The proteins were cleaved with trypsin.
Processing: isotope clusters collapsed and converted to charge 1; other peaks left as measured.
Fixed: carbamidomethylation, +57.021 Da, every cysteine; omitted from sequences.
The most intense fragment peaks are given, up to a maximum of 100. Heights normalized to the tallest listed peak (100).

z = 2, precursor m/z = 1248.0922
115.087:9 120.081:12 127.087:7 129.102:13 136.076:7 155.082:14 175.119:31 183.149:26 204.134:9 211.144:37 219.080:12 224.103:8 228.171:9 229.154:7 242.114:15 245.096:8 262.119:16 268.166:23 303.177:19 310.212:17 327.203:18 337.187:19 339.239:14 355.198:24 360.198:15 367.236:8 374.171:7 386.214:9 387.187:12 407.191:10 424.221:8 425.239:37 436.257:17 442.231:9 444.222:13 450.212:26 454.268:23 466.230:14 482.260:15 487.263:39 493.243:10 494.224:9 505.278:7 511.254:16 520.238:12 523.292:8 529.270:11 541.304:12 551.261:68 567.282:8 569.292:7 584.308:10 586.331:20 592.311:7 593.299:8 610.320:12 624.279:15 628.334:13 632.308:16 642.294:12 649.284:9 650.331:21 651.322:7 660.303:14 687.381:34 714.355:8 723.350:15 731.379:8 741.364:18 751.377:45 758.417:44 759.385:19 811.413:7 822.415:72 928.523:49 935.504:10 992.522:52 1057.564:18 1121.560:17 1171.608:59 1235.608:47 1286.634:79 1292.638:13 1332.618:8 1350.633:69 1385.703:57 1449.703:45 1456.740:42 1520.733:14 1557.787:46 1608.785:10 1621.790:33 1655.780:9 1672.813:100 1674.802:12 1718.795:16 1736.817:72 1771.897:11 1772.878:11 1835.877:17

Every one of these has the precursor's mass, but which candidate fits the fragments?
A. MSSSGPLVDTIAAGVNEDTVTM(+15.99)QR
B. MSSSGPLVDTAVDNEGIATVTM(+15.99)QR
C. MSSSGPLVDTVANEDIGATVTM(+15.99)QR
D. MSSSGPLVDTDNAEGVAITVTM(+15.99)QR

It is B, MSSSGPLVDTAVDNEGIATVTM(+15.99)QR.

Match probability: 0.99
Annotated peaks: 175.119 y1+; 219.080 b2+; 224.103 int. SGP-H2O; 242.114 int. SGP; 268.166 int. GPL; 303.177 y2+; 310.212 int. PLV; 355.198 int. SGPL; 367.236 int. GPLV; 386.214 y3-CH4SO+; 387.187 int. VDTA; 425.239 int. PLVD; 450.212 y3+; 487.263 y4-CH4SO+; 551.261 y4+; 586.331 y5-CH4SO+; 632.308 a7+; 642.294 b7-H2O+; 650.331 y5+; 660.303 b7+; 687.381 y6-CH4SO+; 741.364 b8-H2O+; 751.377 y6+; 758.417 y7-CH4SO+; 822.415 y7+; 928.523 y9-CH4SO+; 935.504 y8+; 992.522 y9+; 1057.564 y10-CH4SO+; 1121.560 y10+; 1171.608 y11-CH4SO+; 1235.608 y11+; 1286.634 y12-CH4SO+; 1332.618 y12-H2O+; 1350.633 y12+; 1385.703 y13-CH4SO+; 1449.703 y13+; 1456.740 y14-CH4SO+; 1520.733 y14+; 1557.787 y15-CH4SO+; 1621.790 y15+; 1672.813 y16-CH4SO+; 1718.795 y16-H2O+; 1736.817 y16+; 1835.877 y17+